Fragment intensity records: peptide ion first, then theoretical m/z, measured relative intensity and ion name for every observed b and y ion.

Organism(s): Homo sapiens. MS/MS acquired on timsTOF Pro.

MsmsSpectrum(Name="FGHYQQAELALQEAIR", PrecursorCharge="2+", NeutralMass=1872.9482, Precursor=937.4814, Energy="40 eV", MZ=np.array([342.16,359.24,488.28,505.22,616.34,633.28,729.43,761.34,800.46,832.37,913.55,961.42,1042.59,1074.50,1113.63,1145.54,1241.68,1258.62,1369.74,1532.81]), rel=np.array([0.65,0.47,1.00,0.73,0.47,0.68,0.50,0.71,0.77,0.35,0.35,0.20,0.47,0.53,0.60,0.32,0.09,0.08,0.10,0.29]), annotation=["b3","y3","y4","b4","y5","b5","y6","b6","y7","b7","y8","b8","y9","b9","y10","b10","y11","b11","y12","y13"])

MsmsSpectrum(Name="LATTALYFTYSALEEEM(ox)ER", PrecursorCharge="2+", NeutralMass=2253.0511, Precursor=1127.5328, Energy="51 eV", MZ=np.array([286.18,387.22,451.20,458.26,571.34,580.24,709.28,734.41,838.32,881.48,951.41,982.52,1022.45,1109.48,1272.54,1373.59,1520.66,1683.72]), rel=np.array([0.73,0.34,0.48,0.66,0.78,0.48,0.69,0.90,1.00,0.91,0.54,0.62,0.74,0.12,0.86,0.71,0.12,0.23]), annotation=["b3","b4","y3","b5","b6","y4","y5","b7","y6","b8","y7","b9","y8","y9","y10","y11","y12","y13"])

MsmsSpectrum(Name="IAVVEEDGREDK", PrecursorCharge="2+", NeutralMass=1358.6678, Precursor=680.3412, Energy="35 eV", MZ=np.array([284.20,383.27,604.30,641.35,719.33,756.38,848.37,977.42,1076.49,1246.59]), rel=np.array([0.67,0.15,0.74,0.78,1.00,0.63,1.00,0.93,0.75,0.73]), annotation=["b3","b4","y5","b6","y6","b7","y7","y8","y9","y11"])

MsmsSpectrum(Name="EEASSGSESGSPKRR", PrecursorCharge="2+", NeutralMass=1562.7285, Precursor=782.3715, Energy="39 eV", MZ=np.array([330.13,417.16,561.22,916.50,1003.53,1147.58,1234.61,1305.65]), rel=np.array([0.63,1.00,0.40,0.88,0.75,0.59,0.47,0.48]), annotation=["b3","b4","b6","y8","y9","y11","y12","y13"])

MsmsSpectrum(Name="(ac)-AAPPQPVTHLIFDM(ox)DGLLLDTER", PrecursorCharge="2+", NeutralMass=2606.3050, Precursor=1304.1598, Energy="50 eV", MZ=np.array([405.21,507.26,633.32,703.38,916.51,941.48,1031.54,1054.57,1178.57,1293.60,1314.72,1429.75,1666.84]), rel=np.array([1.00,0.80,0.33,0.64,0.57,0.16,0.15,0.35,0.49,0.39,0.47,0.53,0.70]), annotation=["y3","b5","y5","b7","y8","b9","y9","b10","y10","y11","b12","b13","y14"])

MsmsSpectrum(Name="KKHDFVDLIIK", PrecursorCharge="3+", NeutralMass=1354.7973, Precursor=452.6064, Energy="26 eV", MZ=np.array([260.20,373.28,394.26,435.73,486.36,492.27,509.28,550.31,601.39,605.35,656.35,700.46,755.42,847.53,870.45,983.53,1096.61]), rel=np.array([0.34,0.14,0.05,0.33,0.35,0.33,0.26,1.00,0.44,0.15,0.57,0.33,0.20,0.18,0.10,0.36,0.19]), annotation=["y2","y3","b3","b7^2","y4","b8^2","b4","y9^2","y5","b10^2","b5","y6","b6","y7","b7","b8","b9"])